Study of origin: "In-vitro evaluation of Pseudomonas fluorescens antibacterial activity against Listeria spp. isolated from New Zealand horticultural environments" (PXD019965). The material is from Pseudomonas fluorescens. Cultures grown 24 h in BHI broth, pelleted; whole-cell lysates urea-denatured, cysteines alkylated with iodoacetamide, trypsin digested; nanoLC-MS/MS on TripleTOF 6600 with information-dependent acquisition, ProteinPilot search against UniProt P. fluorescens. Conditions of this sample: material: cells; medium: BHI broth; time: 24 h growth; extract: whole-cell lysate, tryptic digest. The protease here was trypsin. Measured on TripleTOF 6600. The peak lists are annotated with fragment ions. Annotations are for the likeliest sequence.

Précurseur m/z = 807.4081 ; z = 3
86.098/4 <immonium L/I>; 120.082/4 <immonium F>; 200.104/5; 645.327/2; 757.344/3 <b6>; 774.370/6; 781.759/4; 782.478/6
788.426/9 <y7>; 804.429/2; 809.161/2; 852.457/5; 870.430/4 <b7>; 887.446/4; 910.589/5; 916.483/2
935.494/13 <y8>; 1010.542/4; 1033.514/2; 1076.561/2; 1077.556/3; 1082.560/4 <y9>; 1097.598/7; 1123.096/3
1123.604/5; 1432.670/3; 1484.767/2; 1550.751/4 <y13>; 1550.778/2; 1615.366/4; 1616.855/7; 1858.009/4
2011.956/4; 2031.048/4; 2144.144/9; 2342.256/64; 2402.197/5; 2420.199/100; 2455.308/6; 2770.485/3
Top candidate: EFITEHLPQNEFFGEALRDK (good)
Error: +8.9 ppm; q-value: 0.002; Neutral mass: 2419.202 Da; Stretches of unproven order: E1-H6, P8-E11, G14-K20